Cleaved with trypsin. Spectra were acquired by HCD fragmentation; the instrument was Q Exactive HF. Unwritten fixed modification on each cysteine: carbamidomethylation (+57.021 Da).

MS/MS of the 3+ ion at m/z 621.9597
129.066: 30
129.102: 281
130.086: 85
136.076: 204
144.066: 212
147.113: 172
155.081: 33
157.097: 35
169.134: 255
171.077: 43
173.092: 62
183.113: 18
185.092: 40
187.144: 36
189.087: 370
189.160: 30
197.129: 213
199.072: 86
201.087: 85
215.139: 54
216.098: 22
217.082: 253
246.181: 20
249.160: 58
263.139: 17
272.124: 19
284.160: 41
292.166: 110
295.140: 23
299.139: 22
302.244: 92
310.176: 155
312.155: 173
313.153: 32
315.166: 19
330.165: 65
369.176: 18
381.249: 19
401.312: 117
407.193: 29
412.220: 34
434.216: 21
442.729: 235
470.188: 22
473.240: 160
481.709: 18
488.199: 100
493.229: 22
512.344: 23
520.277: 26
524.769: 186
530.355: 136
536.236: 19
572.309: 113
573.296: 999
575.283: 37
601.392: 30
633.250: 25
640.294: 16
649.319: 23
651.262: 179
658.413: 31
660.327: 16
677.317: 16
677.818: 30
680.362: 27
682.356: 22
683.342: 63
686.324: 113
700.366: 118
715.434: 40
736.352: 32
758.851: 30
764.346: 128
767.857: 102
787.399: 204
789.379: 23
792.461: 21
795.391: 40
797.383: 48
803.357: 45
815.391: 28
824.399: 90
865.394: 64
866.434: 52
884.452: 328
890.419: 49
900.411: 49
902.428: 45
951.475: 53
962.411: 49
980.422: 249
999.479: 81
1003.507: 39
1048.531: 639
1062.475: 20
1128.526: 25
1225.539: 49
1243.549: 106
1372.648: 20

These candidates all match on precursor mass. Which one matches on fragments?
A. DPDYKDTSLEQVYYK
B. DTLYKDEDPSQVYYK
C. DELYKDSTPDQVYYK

It is B, DTLYKDEDPSQVYYK.

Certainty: secure
Fragment matches:
129.102,y1-H2O
130.086,y1-NH3
136.076,imm(Y)
147.113,y1
157.097,PS-CO internal
185.092,PS internal
187.144,TL-CO internal
189.087,a2
199.072,b2-H2O
215.139,TL internal
216.098,SQ internal
217.082,b2
263.139,VY internal
292.166,y2-H2O
295.140,PSQ-H2O internal
310.176,y2
312.155,b3-H2O
313.153,PSQ internal
315.166,SQV internal
330.165,b3
407.193,YKD internal
412.220,PSQV internal
434.216,y7-NH3 2+
442.729,y7 2+
473.240,y3
481.709,b8-H2O 2+
488.199,KDED internal
493.229,b4
520.277,LYKD internal
536.236,YKDE internal
572.309,y4
575.283,PSQVY internal
677.317,y11-H2O 2+
677.818,y11-NH3 2+
683.342,y5-NH3
686.324,y11 2+
700.366,y5
736.352,b6
758.851,y12-H2O 2+
767.857,y12 2+
787.399,y6
815.391,y13-H2O 2+
824.399,y13 2+
865.394,b7
866.434,y7-H2O
884.452,y7
962.411,b8-H2O
980.422,b8
999.479,y8
1128.526,y9
1225.539,y10-H2O
1243.549,y10
Further peaks fit a co-eluting peptide: VPPGVDEAAYVK (2+), giving b2 197.129, y2 246.181, y6 680.362, y7 795.391, y9 951.475, y10 1048.531